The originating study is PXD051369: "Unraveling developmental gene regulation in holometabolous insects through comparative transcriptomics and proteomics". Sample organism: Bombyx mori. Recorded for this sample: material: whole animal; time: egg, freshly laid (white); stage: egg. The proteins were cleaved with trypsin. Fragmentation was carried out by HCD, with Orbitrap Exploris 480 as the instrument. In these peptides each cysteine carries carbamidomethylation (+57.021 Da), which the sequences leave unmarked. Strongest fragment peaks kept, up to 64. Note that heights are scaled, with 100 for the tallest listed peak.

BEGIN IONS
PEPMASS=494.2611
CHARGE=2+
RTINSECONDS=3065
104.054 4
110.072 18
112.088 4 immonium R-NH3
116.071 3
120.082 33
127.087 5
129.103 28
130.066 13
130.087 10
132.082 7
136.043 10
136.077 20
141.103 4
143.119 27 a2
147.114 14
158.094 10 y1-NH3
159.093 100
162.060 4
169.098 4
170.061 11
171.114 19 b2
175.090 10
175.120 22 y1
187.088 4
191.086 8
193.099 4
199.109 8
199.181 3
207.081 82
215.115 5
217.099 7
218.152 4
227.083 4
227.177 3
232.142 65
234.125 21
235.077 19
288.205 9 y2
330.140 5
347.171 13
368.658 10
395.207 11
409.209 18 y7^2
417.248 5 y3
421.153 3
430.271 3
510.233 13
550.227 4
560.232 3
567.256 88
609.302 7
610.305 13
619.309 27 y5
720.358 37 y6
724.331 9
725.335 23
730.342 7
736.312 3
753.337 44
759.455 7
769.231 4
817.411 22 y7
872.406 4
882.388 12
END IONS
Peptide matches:
1. GLPTSDEIR	confident, 99%
Modified residues: none
Calculated monoisotopic mass: 986.5033 Da
Error: +4.4 ppm
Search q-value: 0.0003
Protein: CS domain-containing protein (101739345, A0A8R2AJ54)
Taxon: Bombyx mori
Stretches of unproven order: G1-L2, S5-D6